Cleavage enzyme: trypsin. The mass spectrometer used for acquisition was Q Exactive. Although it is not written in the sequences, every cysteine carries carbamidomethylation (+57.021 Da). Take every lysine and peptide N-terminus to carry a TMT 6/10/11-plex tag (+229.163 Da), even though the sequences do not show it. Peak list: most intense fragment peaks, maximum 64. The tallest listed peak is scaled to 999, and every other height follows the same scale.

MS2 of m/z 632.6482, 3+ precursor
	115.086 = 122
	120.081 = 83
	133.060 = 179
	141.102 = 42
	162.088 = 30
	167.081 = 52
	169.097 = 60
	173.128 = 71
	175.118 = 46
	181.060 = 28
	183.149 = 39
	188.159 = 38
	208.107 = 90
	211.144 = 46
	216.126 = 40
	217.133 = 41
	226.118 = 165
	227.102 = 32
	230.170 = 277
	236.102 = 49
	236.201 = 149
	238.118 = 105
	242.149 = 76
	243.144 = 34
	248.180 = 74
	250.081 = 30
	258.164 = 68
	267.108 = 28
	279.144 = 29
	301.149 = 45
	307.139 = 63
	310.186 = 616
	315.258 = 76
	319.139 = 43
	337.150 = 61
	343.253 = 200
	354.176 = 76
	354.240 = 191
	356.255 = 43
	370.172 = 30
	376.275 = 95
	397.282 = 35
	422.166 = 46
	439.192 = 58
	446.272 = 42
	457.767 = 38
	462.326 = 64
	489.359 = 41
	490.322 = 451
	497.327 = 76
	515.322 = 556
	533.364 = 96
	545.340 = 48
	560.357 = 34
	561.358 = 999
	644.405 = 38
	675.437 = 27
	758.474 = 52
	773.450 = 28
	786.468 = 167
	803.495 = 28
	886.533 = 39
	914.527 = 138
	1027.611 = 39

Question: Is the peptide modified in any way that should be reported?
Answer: Yes, the peptide bears phosphorylation on S11.

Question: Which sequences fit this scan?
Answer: LFAPQQILQCS(ph)PAN (confidence 0.99)

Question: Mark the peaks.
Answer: 120.081: imm F | 133.060: y1 | 230.170: whole tag | 301.149: y3 | 315.258: a1 | 343.253: b1 | 354.176: int PQQ | 370.172: y4-98 | 462.326: a2 | 490.322: b2 | 533.364: a3 | 561.358: b3 | 758.474: a5 | 786.468: b5 | 886.533: a6 | 914.527: b6 | 1027.611: b7